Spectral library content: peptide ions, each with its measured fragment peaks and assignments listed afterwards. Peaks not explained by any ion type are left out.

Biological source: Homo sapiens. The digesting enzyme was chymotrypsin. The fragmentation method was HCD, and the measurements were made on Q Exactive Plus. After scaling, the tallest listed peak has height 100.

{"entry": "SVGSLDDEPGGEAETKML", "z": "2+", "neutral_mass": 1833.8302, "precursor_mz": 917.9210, "Mz": [104.053, 159.113, 187.108, 230.150, 244.129, 263.141, 313.150, 331.161, 341.146, 373.172, 391.239, 416.250, 426.234, 444.244, 492.285, 559.269, 692.359, 785.321, 803.338, 935.441, 1014.481, 1032.502, 1161.532, 1276.576, 1391.599, 1504.676, 1648.708], "rel_int": [6, 48, 23, 18, 9, 8, 17, 12, 7, 8, 15, 8, 10, 6, 14, 8, 9, 10, 7, 10, 10, 100, 10, 13, 27, 6, 12], "label": ["Imm-M", "a2", "b2", "int(TK)", "b3", "y2", "b4-H2O", "b4", "int(EPGG)", "int(GSLD)", "y3", "a5", "b5-H2O", "b5", "y4", "b6", "y6", "b8-H2O", "b8", "y9", "y10-H2O", "y10", "y11", "y12", "y13", "y14", "y16"]}
Estimated confidence: confident, 99%

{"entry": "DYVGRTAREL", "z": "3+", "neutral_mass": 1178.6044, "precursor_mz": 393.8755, "Mz": [102.055, 132.102, 136.076, 243.133, 251.102, 279.097, 401.730, 451.264, 471.254, 532.795, 589.328, 785.428], "rel_int": [4, 17, 29, 5, 59, 5, 41, 100, 4, 8, 4, 3], "label": ["Imm-E", "y1", "Imm-Y", "y2-H2O", "a2", "b2", "y7²⁺", "y8²⁺", "y4-NH3", "y9²⁺", "y5", "y7-NH3"]}
Estimated confidence: confident, 99%

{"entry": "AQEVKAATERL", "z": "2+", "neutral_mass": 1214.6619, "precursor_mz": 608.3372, "Mz": [102.055, 183.075, 200.103, 329.145, 428.214, 499.784, 518.292, 589.330, 660.367, 788.461, 887.530, 1016.571], "rel_int": [24, 32, 100, 88, 17, 19, 16, 34, 92, 85, 52, 60], "label": ["Imm-E", "b2-NH3", "b2", "b3", "b4", "y9-H2O²⁺", "y4", "y5", "y6", "y7", "y8", "y9"]}
Estimated confidence: confident, 99%

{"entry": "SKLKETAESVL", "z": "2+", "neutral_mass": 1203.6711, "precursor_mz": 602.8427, "Mz": [102.055, 132.102, 159.113, 173.092, 187.107, 201.087, 216.134, 231.170, 444.244, 478.754, 487.759, 528.286, 537.295, 687.404, 758.432, 887.473, 956.506, 957.495, 974.511, 989.542, 1073.565], "rel_int": [41, 53, 46, 15, 41, 26, 44, 30, 19, 35, 68, 15, 16, 15, 22, 30, 59, 21, 100, 18, 28], "label": ["Imm-E", "y1", "int(SV-CO)", "int(TA)", "int(SV)", "int(AE)", "b2", "y2", "b8²⁺", "b9-H2O²⁺", "b9²⁺", "b10-H2O²⁺", "b10²⁺", "b6", "b7", "b8", "b9-H2O", "b9-NH3", "b9", "y9", "b10"]}
Estimated confidence: confident, 99%

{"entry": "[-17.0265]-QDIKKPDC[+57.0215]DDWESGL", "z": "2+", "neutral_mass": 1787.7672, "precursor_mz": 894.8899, "Mz": [132.102, 145.061, 159.091, 189.123, 201.123, 229.117, 242.186, 276.155, 316.128, 387.186, 596.340, 599.756, 603.171, 692.791, 748.309, 757.313, 791.830, 800.832, 808.415, 885.881, 1083.485, 1193.437, 1198.508, 1321.541, 1384.572, 1513.625], "rel_int": [59, 26, 100, 55, 28, 38, 21, 52, 31, 25, 64, 40, 30, 25, 23, 54, 21, 47, 41, 21, 26, 38, 59, 21, 45, 45], "label": ["y1", "int(SG)", "Imm-W", "y2", "int(DI-CO)", "int(DI)", "int(IK)", "y3", "int(WE)", "y4-H2O", "b5", "b10²⁺", "int(PDC[+57.0215]DD)", "b11²⁺", "b12-H2O²⁺", "b12²⁺", "b13-H2O²⁺", "b13²⁺", "b7", "p-H2O²⁺", "b9", "y10", "b10", "y11", "b11", "b12"]}
Estimated confidence: confident, 99%